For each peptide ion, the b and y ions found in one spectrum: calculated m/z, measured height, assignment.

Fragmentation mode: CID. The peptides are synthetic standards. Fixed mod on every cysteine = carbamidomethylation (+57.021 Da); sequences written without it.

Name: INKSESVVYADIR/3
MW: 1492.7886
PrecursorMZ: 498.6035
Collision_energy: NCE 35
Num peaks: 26
175.119 2 y1
228.134 2 b2
288.203 21 y2
319.169 33 y5(2+)
356.229 5 b3
368.703 36 y6(2+)
379.706 11 b7(2+)
403.230 20 y3
418.237 2 y7(2+)
429.240 54 b8(2+)
443.261 1 b4
461.753 4 y8(2+)
474.267 54 y4
510.772 11 b9(2+)
546.290 11 b10(2+)
572.304 3 b5
603.804 15 b11(2+)
633.838 4 y11(2+)
637.330 100 y5
659.336 3 b6
660.346 3 b12(2+)
690.859 6 y12(2+)
736.399 23 y6
758.404 37 b7
857.473 19 b8
922.499 1 y8

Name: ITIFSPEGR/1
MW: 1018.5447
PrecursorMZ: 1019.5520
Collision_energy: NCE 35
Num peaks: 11
361.183 9 y3
458.236 100 y4
475.292 11 b4
545.268 91 y5
562.324 18 b5
659.376 11 b6
692.336 53 y6
788.419 31 b7
805.420 51 y7
845.440 7 b8
906.468 24 y8

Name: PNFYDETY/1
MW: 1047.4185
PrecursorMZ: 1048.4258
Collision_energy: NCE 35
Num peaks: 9
359.171 32 b3
522.235 31 b4
527.198 2 y4
637.262 100 b5
690.262 7 y5
766.304 55 b6
837.330 14 y6
867.352 89 b7
951.373 3 y7

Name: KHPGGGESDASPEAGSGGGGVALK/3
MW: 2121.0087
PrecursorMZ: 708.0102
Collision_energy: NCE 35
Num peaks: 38
266.161 4 b2
331.234 3 y3
433.194 2 b9(2+)
468.712 6 b10(2+)
487.324 2 y5
512.228 30 b11(2+)
544.345 5 y6
550.291 100 y13(2+)
560.755 6 b12(2+)
593.807 8 y14(2+)
601.367 13 y7
625.276 34 b13(2+)
629.325 2 y15(2+)
658.388 30 y8
660.794 88 b14(2+)
663.321 3 b7
689.305 34 b15(2+)
732.821 28 b16(2+)
745.420 23 y9
761.332 13 b17(2+)
789.843 5 b18(2+)
802.442 59 y10
818.353 4 b19(2+)
846.864 2 b20(2+)
865.380 4 b9
873.479 29 y11
896.398 9 b21(2+)
928.935 32 y22(2+)
931.917 11 b22(2+)
936.417 9 b10
988.459 17 b23(2+)
997.464 2 y23(2+)
1002.521 6 y12
1023.449 58 b11
1099.574 22 y13
1186.606 2 y14
1249.544 2 b13
1257.643 1 y15

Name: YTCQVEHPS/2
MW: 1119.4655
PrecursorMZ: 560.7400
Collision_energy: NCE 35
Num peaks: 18
203.103 9 y2
235.106 2 y4(2+)
265.118 4 b2
340.162 8 y3
425.149 2 b3
428.685 22 y7(2+)
459.692 9 b7(2+)
469.204 10 y4
479.208 7 y8(2+)
508.219 100 b8(2+)
553.208 61 b4
568.273 4 y5
652.276 5 b5
696.331 6 y6
781.319 6 b6
856.362 16 y7
918.377 12 b7
957.409 1 y8

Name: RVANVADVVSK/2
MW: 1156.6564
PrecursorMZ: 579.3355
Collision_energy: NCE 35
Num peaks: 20
234.145 31 y2
306.185 3 b6(2+)
327.214 2 b3
333.213 13 y3
363.698 3 b7(2+)
413.233 7 b8(2+)
432.282 52 y4
441.257 2 b4
462.767 2 b9(2+)
506.283 7 b10(2+)
540.325 8 b5
547.309 5 y5
611.362 9 b6
618.346 3 y6
726.389 100 b7
825.458 44 b8
831.457 1 y8
924.526 69 b9
1001.563 3 y10
1011.558 18 b10

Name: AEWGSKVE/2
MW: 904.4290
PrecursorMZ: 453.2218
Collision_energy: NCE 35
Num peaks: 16
148.060 6 y1
201.087 41 b2
247.129 5 y2
330.161 3 b6(2+)
353.182 79 y6(2+)
375.224 4 y3
379.695 2 b7(2+)
387.166 17 b3
417.703 3 y7(2+)
444.188 40 b4
462.256 7 y4
519.277 45 y5
531.220 3 b5
659.315 5 b6
705.357 100 y6
758.383 16 b7

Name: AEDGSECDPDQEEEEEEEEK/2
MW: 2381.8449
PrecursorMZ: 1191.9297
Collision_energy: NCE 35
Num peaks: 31
405.198 2 y3
460.167 1 b5
534.241 5 y4
589.210 4 b6
663.283 9 y5
749.241 4 b7
760.300 1 y12(2+)
792.326 10 y6
817.813 1 y13(2+)
864.268 37 b8
921.368 11 y7
962.350 2 y15(2+)
1005.866 3 y16(2+)
1034.376 14 y17(2+)
1050.411 15 y8
1076.347 10 b10
1091.890 15 y18(2+)
1179.453 12 y9
1204.406 3 b11
1307.512 14 y10
1333.448 6 b12
1422.539 4 y11
1462.491 7 b13
1519.592 100 y12
1591.534 6 b14
1634.619 24 y13
1720.576 4 b15
1794.649 11 y14
1849.619 5 b16
1923.692 4 y15
1978.661 3 b17

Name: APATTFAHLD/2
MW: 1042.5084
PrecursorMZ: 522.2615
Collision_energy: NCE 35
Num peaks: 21
169.097 9 b2
240.134 8 b3
247.129 8 y2
301.650 2 y5(2+)
341.182 10 b4
352.174 3 y6(2+)
384.188 11 y3
399.201 31 b8(2+)
402.698 5 y7(2+)
438.217 9 y8(2+)
442.230 11 b5
455.225 40 y4
486.743 100 y9(2+)
589.298 34 b6
602.293 26 y5
660.335 12 b7
703.341 35 y6
797.394 23 b8
804.389 33 y7
875.426 43 y8
972.479 3 y9

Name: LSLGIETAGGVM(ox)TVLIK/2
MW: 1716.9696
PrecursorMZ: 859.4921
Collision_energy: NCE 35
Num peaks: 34
260.197 4 y2
314.207 2 b3
371.229 4 b4
373.281 18 y3
467.276 2 y9(2+)
472.349 7 y4
484.313 10 b5
502.794 1 y10(2+)
573.397 9 y5
613.356 6 b6
617.839 3 y12(2+)
674.381 6 y13(2+)
702.892 15 y14(2+)
714.403 8 b7
720.432 23 y6
759.434 28 y15(2+)
785.440 30 b8
802.950 22 y16(2+)
819.501 18 y7
842.462 21 b9
876.522 30 y8
899.483 6 b10
933.544 100 y9
998.552 13 b11
1004.581 41 y10
1105.629 37 y11
1145.587 8 b12
1234.671 49 y12
1246.635 5 b13
1345.703 17 b14
1347.755 8 y13
1404.777 4 y14
1458.787 10 b15
1571.871 14 b16

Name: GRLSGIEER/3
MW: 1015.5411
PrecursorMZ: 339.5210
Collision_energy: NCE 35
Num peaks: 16
175.119 3 y1
217.106 13 y3(2+)
236.137 1 b5(2+)
273.648 7 y4(2+)
292.679 79 b6(2+)
302.158 5 y5(2+)
304.162 14 y2
327.214 10 b3
357.201 22 b7(2+)
402.217 5 y7(2+)
414.246 4 b4
421.722 2 b8(2+)
433.204 100 y3
471.267 16 b5
584.352 14 b6
603.310 1 y5

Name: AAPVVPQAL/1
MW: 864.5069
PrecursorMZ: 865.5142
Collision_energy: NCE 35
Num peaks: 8
339.203 2 b4
428.250 100 y4
438.271 12 b5
527.319 9 y5
535.324 1 b6
663.382 4 b7
723.440 65 y7
734.420 32 b8